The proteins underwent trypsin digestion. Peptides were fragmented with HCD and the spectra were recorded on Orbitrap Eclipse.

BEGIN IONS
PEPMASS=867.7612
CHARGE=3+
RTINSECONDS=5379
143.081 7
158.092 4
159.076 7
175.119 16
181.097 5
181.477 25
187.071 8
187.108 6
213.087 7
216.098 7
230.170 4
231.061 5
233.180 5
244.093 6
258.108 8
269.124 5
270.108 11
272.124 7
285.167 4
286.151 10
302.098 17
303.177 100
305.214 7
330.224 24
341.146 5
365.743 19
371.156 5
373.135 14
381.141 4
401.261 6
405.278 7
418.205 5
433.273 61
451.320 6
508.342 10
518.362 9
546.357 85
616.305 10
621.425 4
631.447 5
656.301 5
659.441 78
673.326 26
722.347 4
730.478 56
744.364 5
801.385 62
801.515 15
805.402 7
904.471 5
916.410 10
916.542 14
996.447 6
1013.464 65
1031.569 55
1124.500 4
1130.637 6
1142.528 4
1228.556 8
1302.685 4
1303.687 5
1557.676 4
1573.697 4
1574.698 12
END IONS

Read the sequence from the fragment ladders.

Converting the precursor at m/z 867.7612 (3+) to neutral mass gives 2600.262 Da.

Beginning at water plus a proton (19.018), read the y ions from the C-terminus:
y1 175.119: +156.101 = R
y2 303.177: +128.058 = Q
y3 418.205: +115.028 = D
y5 616.305: +198.100 = a gap that may be P + T (this step gives no order)
y6 673.326: +57.021 = G
y7 744.364: +71.038 = A
y8 801.385: +57.021 = G
y9 916.410: +115.025 = D
y10 1013.464: +97.054 = P
y12 1228.556: +215.092 = a gap that may be N + T, or Q + S (this step gives no order)
Spacing between the final y ion and MH+: 1372.71 = an unread stretch

b ladder, starting at 1.007 for a proton, read from the N-terminus:
b1 433.273: +432.266 = Q with the terminal +304.21
b2 546.357: +113.084 = L/I
b3 659.441: +113.084 = L/I
b4 730.478: +71.037 = A
b5 801.515: +71.037 = A
b6 916.542: +115.027 = D
b7 1031.569: +115.027 = D
b8 1130.637: +99.068 = V
b10 1302.685: +172.048 = a gap that may be D + G (this step gives no order)

From b 1302.685, y 1228.556 and the neutral mass: 71.04 = A

Together the steps give [TMTpro]-QLLAADDV<172.048>A<215.092>PDGAG<198.100>DQR, with each open stretch written as its mass. L stands for leucine or isoleucine, which have the same mass.

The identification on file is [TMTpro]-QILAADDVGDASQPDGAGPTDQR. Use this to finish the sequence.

172.048: GD, 172.048 by calculation
215.092: SQ, 215.091 by calculation
198.100: PT, 198.100 by calculation
Its calculated mass is 2600.264 Da, and the precursor gives 2600.262.

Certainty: very strong, 99%
Peak assignments:
175.119: y1
303.177: y2
418.205: y3
616.305: y5
673.326: y6
744.364: y7
801.385: y8
916.410: y9
1013.464: y10
1228.556: y12
433.273: b1
546.357: b2
659.441: b3
730.478: b4
801.515: b5
916.542: b6
1031.569: b7
1130.637: b8
1302.685: b10
158.092: y1-NH3
285.167: y2-H2O
286.151: y2-NH3
656.301: y6-NH3
996.447: y10-NH3
1124.500: y11-NH3
405.278: a1
518.362: a2
631.447: a3
143.081: AA internal
159.076: AS internal
187.071: AD internal
213.087: PD internal
216.098: SQ internal
231.061: DD internal
244.093: DQ internal
258.108: AAD internal
270.108: PDG internal
272.124: DVG internal
302.098: ADD internal
341.146: QPD internal
371.156: GPTD internal
373.135: AADD internal
305.214: cleaved tag
1303.687: b10 iso1